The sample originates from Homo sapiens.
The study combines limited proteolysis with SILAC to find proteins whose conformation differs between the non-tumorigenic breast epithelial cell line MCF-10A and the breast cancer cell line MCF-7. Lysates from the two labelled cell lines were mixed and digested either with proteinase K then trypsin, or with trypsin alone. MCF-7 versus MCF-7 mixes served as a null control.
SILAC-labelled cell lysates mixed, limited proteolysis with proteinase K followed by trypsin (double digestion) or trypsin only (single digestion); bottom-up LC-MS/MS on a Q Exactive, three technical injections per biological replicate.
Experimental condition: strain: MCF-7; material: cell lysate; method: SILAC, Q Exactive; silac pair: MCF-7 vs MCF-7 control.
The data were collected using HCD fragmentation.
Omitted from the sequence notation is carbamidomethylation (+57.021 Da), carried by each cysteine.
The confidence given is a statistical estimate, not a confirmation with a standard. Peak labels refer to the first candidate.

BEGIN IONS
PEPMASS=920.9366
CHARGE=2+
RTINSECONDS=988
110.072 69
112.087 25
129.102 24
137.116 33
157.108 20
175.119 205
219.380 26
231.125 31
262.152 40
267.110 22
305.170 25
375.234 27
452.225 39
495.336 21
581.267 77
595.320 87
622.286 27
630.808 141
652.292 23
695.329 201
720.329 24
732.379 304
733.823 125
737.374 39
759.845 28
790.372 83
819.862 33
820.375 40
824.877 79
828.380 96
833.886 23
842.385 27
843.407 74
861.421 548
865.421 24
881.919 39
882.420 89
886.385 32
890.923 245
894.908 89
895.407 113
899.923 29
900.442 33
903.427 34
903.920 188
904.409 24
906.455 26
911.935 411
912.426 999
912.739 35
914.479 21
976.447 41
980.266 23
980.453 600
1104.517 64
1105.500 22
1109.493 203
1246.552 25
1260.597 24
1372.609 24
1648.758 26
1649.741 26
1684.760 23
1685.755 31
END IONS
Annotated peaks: 175.12 is y1 | 262.15 is y2 | 375.23 is y3 | 595.32 is y5 | 732.38 is y6 | 861.42 is y7 | 976.45 is y8 | 1104.52 is y9 | 1260.60 is y10 | 630.81 is y10++ | 695.33 is y11++ | 759.85 is y12++ | 828.38 is y13++ | 452.23 is b4 | 581.27 is b5 | 737.37 is b6 | 865.42 is b7 | 980.45 is b8 | 1109.49 is b9 | 1246.55 is b10 | 652.29 is b11++ | 733.82 is b12++ | 790.37 is b13++ | 833.89 is b14++ | 157.11 is y1-H2O | 843.41 is y7-H2O | 819.86 is y13-NH3++ | 305.17 is b3-H2O | 1648.76 is b14-H2O | 1649.74 is b14-NH3 | 824.88 is b14-H2O++ | 911.94 is precursor-H2O++ | 912.43 is precursor-NH3++ | 267.11 is internal HE | 110.07 is Imm-H | 112.09 is Imm-R-NH3
Top hit: GKHEERQDEHGYISR
Estimated probability: 0.99
Monoisotopic mass: 1839.8612 Da
Precursor mass error: -1.4 ppm
Matched intensity: 78%
Bonds covered: 13 of 14
Source protein: Heat shock protein beta-1 (HSPB1, P04792)
Protein positions: 122-136
Protein's organism: Homo sapiens
Order not shown by the fragments: G1-K2